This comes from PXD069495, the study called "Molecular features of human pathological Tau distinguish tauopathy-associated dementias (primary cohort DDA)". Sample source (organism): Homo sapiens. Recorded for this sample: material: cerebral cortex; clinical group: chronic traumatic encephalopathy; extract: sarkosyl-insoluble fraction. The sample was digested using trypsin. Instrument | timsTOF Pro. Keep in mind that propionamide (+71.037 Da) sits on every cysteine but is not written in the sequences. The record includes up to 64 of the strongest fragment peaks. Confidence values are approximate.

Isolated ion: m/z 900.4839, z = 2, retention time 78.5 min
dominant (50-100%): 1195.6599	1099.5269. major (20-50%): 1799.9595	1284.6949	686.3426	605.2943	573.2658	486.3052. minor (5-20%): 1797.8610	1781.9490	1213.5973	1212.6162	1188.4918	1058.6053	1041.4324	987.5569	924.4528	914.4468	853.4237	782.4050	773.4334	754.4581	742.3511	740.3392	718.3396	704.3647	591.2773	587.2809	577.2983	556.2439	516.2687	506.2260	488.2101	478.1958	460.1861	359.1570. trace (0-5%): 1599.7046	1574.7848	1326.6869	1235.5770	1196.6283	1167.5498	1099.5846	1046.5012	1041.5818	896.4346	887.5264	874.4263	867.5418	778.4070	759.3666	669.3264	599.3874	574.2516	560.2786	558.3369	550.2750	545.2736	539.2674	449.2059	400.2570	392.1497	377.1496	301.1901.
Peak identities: 486.3052 -> y4, 599.3874 -> y5, 773.4334 -> y6, 987.5569 -> y8, 1058.6053 -> y9, 1284.6949 -> y11, 516.2687 -> b5, 742.3511 -> b7, 914.4468 -> b9, 1041.5818 -> y9-NH3, 778.4070 -> y14-H2O²⁺, 896.4346 -> b9-H2O, 1799.9595 -> prec
Rank 1: LLSDSPEATLCLPLTR [90%]
PTMs: only the fixed ones | Formula: C78H134N20O26S | Theoretical neutral mass: 1798.9499 Da | Mass error: +1.9 ppm | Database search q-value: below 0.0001 | Protein: Kinase non-catalytic C-lobe domain-containing protein 1 (KNDC1, Q76NI1) | Protein positions: 311-326 | Neutral mass: 1798.953 Da | Order not fixed by the main ion series: L1-S5, P6-E7, P13-R16